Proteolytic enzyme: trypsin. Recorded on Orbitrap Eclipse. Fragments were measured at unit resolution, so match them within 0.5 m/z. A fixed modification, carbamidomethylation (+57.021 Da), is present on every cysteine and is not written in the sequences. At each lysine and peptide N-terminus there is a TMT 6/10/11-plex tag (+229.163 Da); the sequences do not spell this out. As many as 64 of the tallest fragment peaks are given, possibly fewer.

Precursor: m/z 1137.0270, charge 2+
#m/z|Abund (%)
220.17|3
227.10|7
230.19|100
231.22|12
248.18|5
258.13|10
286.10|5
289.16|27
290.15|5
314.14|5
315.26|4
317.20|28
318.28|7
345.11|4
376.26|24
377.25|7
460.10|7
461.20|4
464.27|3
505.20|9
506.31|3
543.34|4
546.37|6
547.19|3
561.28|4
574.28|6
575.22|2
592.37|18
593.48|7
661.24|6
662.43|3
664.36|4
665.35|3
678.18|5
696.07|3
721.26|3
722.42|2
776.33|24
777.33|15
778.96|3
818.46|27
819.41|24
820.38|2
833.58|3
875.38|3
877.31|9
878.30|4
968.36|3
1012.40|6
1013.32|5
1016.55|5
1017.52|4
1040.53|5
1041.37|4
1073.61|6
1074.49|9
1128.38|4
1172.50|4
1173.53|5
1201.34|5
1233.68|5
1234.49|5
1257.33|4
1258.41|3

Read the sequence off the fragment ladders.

Converting the precursor at m/z 1137.0270 (2+) to neutral mass gives 2272.039 Da.

Reading the y ions from the C-terminus, with water plus a proton (19.018) as the start:
y1 376.26: +357.24 = K(+229.16)
y2 505.20: +128.94 = E
y3 592.37: +87.17 = S
y4 721.26: +128.89 = E
y5 818.46: +97.20 = P
y7 1016.55: +198.09 = a gap that may be P + T, or V + V (this step gives no order)
y8 1073.61: +57.06 = G
y9 1233.68: +160.07 = C(+57.02)
Step from the final y ion to the whole peptide (MH+): 1039.37 = residues left unassigned

From the N-terminus, the b series, with one proton (1.007) as its origin:
b1 317.20: +316.19 = S with the terminal +229.16
b? 661.24: +344.04 = residues left unassigned
b? 776.33: +115.09 = D
b? 877.31: +100.98 = T
b? 1040.53: +163.22 = Y

Together the steps give S<gap 344.04>DTYCG<gap 198.09>PESEK, with each open stretch written as its mass.

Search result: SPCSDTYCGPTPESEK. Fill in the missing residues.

PC[+57.0215]S accounts for the 344.04 gap (calc. 344.115).
PT accounts for the 198.09 gap (calc. 198.100).
Whole peptide: calculated 2272.039 Da, measured 2272.039.

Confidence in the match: firm
Peak identities: a1 (289.16); b1 (317.20); y1 (376.26); y1 iso1 (377.25); y2 (505.20); y2 iso1 (506.31); a3 (546.37); y3 (592.37); y3 iso1 (593.48); b4 (661.24); y4 (721.26); b5 (776.33); b5 iso1 (777.33); y5 (818.46); b6 (877.31); b6 iso1 (878.30); a7 (1012.40); y7 (1016.55); b7 (1040.53); b7 iso1 (1041.37); y8 (1073.61); a8 (1172.50); y9 (1233.68)